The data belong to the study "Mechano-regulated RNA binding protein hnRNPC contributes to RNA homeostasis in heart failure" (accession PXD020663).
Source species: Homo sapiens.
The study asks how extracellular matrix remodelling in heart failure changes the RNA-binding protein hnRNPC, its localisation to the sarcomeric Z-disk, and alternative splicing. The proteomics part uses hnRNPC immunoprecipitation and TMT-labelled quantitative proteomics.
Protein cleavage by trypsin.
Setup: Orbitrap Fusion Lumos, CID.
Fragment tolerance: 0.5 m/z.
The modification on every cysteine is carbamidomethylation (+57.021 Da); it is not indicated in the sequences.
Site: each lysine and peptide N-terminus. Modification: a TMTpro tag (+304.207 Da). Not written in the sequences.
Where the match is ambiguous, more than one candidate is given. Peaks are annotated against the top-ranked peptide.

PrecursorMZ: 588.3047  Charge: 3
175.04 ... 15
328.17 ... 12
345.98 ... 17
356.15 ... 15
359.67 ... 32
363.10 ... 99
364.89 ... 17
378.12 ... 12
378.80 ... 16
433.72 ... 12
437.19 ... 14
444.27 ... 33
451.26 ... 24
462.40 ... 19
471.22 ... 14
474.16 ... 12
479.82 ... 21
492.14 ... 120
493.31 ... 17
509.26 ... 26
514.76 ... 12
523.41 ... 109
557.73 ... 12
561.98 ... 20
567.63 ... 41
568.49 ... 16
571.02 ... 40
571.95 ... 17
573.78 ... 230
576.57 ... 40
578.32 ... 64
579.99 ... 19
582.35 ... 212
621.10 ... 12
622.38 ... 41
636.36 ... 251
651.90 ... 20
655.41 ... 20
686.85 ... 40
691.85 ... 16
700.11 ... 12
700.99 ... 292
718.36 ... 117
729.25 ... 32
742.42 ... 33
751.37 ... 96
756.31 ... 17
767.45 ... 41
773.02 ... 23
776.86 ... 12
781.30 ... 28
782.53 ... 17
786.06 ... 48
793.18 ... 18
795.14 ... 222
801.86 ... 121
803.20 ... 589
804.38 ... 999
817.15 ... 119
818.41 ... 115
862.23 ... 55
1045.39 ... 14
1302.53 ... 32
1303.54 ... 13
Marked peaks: 363.10 y(3) | 492.14 y(4) | 718.36 y(6) | 359.67 y(6) 2+ | 862.23 y(8) | 1302.53 y(13) | 651.90 y(13) 2+ | 451.26 b(6) 2+ | 479.82 b(7) 2+ | 523.41 b(8) 2+ | 636.36 b(10) 2+ | 700.99 b(11) 2+ | 751.37 b(12) 2+ | 795.14 b(13) 2+ | 742.42 b(12)-H2O 2+ | 582.35 precursor-H2O 3+ | 493.31 y(4) isotope | 1303.54 y(13) isotope
Sequence: RPGGTQGSPEETSR [very high, 99%]
Precursor error: -0.4 ppm
Bond coverage: 8 of 13
Protein's organism: Homo sapiens
Measured neutral mass: 1761.892 Da
Residues whose order the peaks leave open: P2-Q6, P9-E10